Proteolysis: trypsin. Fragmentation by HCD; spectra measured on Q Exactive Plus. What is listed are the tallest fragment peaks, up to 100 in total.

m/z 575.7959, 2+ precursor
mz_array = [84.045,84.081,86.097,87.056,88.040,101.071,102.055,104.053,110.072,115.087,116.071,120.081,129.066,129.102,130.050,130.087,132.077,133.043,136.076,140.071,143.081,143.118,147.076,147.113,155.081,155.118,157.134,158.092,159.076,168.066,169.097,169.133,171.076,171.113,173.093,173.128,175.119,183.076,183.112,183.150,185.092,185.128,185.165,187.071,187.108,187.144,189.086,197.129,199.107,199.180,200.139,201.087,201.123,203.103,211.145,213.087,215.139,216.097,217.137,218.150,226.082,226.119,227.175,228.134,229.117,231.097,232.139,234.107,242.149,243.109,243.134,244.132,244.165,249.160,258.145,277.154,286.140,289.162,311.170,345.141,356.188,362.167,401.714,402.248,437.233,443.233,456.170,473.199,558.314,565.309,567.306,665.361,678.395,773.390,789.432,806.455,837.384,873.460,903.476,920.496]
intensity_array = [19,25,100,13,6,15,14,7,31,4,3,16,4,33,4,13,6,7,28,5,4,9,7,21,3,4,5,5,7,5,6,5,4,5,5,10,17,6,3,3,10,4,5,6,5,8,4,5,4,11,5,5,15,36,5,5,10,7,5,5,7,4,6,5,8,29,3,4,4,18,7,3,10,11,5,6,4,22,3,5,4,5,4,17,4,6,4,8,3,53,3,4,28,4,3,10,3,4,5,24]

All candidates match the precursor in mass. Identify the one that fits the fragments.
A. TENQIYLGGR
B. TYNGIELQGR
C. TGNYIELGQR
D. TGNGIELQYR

Best fit: A
Matching b and y ions: 11 for A, 2 for B, 2 for C and 3 for D.

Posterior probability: 0.99
Labelled peaks: immonium L/I (86.10), y5 (565.31), a2 (203.10), b2 (231.10), immonium Y (136.08), y6 (678.40), y8 (920.50), y3 (289.16), immonium E-H2O (84.05), y1 (175.12), y4 (402.25), immonium Q (101.07), immonium E (102.06), immonium N (87.06), y7 (806.46), b4 (473.20), y1-NH3 (158.09), b3 (345.14), b2-H2O (213.09), y8-NH3 (903.48), internal LGG (228.13), b4-NH3 (456.17), y2 (232.14), y7-NH3 (789.43)